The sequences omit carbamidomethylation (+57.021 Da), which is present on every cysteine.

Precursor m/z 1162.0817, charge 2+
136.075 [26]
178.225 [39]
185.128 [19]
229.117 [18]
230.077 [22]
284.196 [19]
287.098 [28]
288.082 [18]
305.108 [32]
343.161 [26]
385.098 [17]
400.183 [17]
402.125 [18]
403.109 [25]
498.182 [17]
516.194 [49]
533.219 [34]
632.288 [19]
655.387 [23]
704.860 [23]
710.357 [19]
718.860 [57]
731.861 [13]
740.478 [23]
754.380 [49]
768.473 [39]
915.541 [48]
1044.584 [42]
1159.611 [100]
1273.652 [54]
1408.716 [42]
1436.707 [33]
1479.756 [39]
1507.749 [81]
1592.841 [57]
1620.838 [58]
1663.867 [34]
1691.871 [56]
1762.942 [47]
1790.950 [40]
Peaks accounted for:
305.11: y3
533.22: y5
632.29: y6
655.39: b6
768.47: b7
915.54: b8
1044.58: b9
1159.61: b10
1273.65: b11
1436.71: b12
718.86: b12++
1507.75: b13
754.38: b13++
1620.84: b14
1691.87: b15
1790.95: b16
287.10: y3-H2O
288.08: y3-NH3
402.13: y4-H2O
403.11: y4-NH3
516.19: y5-NH3
740.48: a7
1408.72: a12
1479.76: a13
1592.84: a14
1762.94: a16
185.13: int. AL
229.12: int. LD
230.08: int. DN
284.20: int. LAV
343.16: int. LDN
400.18: int. LDNG
136.08: immonium Y
What it could be:
1) IVRGTQLFEDNYALAVLDNGD 0.99
Mass error: -0.1 ppm
Bond coverage: 12 of 20
From protein: Receptor tyrosine-protein kinase erbB-2 (ERBB2, P04626)
Residues: 101-121
Taxon: Homo sapiens
Measured neutral mass: 2322.149 Da
Stretches of unproven order: I1-Q6, L17-D18, N19-D21

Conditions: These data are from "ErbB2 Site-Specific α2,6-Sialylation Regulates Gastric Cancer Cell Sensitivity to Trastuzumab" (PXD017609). Sample: Homo sapiens. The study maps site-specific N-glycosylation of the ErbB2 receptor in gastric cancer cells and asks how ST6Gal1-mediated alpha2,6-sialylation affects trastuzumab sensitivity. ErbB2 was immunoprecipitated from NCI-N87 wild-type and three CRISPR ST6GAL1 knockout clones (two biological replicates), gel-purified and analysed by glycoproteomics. The sample: material: ErbB2 immunoprecipitate, gel band. Protease for the digest: trypsin. Mass spectrometer Orbitrap Fusion, fragmentation HCD.